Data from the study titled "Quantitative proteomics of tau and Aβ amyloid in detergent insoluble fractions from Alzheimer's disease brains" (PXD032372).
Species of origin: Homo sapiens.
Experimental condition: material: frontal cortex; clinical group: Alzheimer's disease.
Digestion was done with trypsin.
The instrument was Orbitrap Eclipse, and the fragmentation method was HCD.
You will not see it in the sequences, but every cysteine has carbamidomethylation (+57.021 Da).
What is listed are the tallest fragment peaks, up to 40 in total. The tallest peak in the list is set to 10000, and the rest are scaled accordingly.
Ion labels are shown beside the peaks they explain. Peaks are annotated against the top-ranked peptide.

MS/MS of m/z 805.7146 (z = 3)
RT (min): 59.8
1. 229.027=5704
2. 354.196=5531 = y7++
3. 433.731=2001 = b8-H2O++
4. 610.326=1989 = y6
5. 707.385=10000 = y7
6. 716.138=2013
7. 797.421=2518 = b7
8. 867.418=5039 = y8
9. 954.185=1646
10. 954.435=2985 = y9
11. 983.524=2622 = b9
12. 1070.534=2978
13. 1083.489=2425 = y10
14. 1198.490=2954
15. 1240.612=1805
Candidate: RSPNTQLSVSFDESCPPGPSPR
Chance of being right: 90%
Mods: only the fixed ones
Calculated monoisotopic mass: 2414.1285 Da
Cleavages seen: 7 of 21
Species: Homo sapiens
Stretches of unproven order: R1-L7, S8-V9, S10-D12, P17-R22